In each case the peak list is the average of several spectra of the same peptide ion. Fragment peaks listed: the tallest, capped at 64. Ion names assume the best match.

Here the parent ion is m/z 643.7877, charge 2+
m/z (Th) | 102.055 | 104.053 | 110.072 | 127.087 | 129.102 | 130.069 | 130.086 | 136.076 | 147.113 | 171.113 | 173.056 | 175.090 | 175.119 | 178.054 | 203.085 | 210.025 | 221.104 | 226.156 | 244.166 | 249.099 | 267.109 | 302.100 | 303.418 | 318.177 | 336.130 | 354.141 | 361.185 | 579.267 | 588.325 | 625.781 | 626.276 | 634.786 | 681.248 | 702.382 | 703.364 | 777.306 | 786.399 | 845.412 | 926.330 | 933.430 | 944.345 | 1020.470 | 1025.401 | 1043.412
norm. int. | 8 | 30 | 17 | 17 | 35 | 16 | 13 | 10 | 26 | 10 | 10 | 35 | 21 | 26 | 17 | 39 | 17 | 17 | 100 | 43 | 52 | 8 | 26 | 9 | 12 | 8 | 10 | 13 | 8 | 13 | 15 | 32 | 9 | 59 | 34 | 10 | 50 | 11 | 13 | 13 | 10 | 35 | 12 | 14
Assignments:
mz,ion
244.166,y_2
267.109,b_2
249.099,b_2-H2O
1020.470,y_9
129.102,y_1-H2O
634.786,p-H2O²⁺
104.053,immonium M
147.113,y_1
110.072,immonium H
226.156,y_2-H2O
1043.412,b_9
933.430,y_8
130.086,y_1-NH3
926.330,b_8-H2O
579.267,y_10²⁺
1025.401,b_9-H2O
336.130,b_3-H2O
944.345,b_8
681.248,b_6-H2O
354.141,b_3
102.055,a_1
588.325,y_5
Rank 1: EHSTEDMNVPK, probability 99%
Calculated mass: 1285.5609 Da
Share of listed intensity explained: 53%
Residues whose order the peaks leave open: T4-D6, M7-N8

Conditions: The sample originates from Escherichia coli. Fragmented using HCD.